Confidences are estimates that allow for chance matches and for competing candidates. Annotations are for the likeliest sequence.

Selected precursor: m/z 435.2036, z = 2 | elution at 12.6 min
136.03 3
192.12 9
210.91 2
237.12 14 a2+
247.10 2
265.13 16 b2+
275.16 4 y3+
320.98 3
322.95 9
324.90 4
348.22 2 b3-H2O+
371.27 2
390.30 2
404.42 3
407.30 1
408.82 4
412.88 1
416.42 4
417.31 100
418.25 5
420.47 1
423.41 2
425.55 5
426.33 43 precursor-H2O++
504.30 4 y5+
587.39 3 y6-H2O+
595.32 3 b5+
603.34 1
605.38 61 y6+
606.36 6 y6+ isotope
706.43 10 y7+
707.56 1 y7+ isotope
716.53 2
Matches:
1. YTTNDAGK [99%]
Precursor mass error: -0.0 ppm
Backbone bonds with an ion: 4 of 7
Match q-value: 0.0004
Source protein: Phosphoenolpyruvate carboxykinase (ATP) (pckA, A0A1M6AEM9)
Location: 521-528
Taxon: Butyrivibrio fibrisolvens
Measured neutral mass: 868.393 Da
Order taken from the database: N4-D5, A6-K8

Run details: Seven gut bacterial species were grown in YCFA medium with wheat straw fiber or fructose as single cultures, pairwise cultures and four-member consortia to test how community partners reshape each species' proteome. Cell pellets and culture supernatants were profiled by GeLC-MS/MS or fractionated shotgun proteomics. For digestion, trypsin was used. The technique used to fragment the peptides was CID. MS2 resolution: low (0.5 m/z tolerance).